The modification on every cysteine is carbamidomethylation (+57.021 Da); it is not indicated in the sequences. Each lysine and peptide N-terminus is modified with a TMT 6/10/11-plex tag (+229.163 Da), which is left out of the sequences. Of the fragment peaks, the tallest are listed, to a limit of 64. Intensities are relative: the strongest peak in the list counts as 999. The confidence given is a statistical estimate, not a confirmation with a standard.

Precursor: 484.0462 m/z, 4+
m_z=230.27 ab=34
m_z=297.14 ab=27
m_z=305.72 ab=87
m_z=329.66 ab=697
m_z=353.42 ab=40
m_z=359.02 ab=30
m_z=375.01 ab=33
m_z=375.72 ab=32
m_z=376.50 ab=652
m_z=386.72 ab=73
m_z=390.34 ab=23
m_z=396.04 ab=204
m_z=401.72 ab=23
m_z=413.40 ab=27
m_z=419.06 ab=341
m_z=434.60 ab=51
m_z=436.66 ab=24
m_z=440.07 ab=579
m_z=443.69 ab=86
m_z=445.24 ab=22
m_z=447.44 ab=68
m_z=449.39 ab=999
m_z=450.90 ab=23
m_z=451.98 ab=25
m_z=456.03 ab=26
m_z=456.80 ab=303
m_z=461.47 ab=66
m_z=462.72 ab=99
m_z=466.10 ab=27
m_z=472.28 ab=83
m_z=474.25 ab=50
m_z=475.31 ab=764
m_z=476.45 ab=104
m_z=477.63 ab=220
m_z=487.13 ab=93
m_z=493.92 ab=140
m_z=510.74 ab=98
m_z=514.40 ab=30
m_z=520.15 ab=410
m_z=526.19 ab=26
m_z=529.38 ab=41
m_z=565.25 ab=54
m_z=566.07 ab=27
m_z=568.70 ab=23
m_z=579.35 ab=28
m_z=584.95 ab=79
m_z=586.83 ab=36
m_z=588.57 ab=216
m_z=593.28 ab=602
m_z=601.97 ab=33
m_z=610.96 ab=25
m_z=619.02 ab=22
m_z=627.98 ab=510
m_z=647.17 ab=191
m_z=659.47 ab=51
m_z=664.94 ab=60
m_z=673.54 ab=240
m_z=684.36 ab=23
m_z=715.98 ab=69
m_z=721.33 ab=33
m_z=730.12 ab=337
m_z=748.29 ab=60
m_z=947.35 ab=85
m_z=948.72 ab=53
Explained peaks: y1 at 376.50 | y2 at 475.31 | y3 at 588.57 | y6 at 947.35 | b4^2 at 493.92 | b5^2 at 529.38 | b6^2 at 593.28 | b6^3 at 396.04 | b7^2 at 673.54 | b7^3 at 449.39 | b8^2 at 730.12 | b8^3 at 487.13 | b9^3 at 520.15 | y2 iso1 at 476.45
Peptide: RKQDAQCLVK - 99%
PTMs: only the fixed ones
Error: +0.5 ppm
Matched intensity: 51%
Backbone bonds with an ion: 6 of 9
Precursor neutral mass: 1932.156 Da
Residues the ladder does not order: R1-D4

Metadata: Material from Saccharomyces cerevisiae was analysed. Sample conditions: run type: fraction series; method: TMT 2-plex, multinotch SPS-MS3, Orbitrap Fusion; fraction: fraction 3. Fragment tolerance: 0.5 m/z.